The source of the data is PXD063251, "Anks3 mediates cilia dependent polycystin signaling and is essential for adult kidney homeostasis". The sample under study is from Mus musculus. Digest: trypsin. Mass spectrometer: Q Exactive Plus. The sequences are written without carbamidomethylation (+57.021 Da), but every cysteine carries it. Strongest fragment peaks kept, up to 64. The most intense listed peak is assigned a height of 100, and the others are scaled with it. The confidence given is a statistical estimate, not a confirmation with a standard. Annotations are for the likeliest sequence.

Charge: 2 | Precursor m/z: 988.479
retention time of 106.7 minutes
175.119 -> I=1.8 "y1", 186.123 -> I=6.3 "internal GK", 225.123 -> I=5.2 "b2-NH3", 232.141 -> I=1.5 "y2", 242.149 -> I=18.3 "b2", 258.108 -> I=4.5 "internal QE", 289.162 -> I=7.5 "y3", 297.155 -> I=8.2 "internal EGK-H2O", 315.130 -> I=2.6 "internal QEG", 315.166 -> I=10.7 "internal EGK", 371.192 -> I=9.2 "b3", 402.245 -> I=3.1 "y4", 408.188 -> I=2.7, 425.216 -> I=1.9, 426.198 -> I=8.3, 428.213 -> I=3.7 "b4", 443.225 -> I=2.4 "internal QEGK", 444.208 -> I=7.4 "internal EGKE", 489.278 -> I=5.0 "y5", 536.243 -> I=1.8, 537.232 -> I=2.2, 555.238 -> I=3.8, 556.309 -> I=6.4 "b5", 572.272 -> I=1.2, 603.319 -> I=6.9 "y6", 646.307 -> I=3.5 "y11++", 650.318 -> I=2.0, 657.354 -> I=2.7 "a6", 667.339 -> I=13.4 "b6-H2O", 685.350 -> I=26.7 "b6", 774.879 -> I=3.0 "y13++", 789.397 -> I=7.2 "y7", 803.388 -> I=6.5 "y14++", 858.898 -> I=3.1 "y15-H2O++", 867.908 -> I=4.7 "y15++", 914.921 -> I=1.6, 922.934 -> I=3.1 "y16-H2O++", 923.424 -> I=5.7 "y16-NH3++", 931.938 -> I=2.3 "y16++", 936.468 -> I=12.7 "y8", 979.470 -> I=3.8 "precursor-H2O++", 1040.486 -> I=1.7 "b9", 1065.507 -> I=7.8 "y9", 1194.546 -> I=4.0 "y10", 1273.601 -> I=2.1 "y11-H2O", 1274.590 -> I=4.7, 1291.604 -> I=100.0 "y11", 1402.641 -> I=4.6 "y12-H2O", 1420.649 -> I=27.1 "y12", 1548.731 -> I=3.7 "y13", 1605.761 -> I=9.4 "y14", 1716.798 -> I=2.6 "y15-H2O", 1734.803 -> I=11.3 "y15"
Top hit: IQEGKEPEEFWNSLGGR [0.99]
Modifications: none
Matched intensity: 93%
Bond coverage: 16 of 16
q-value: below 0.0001
From protein: Scinderin (Scin, Q60604)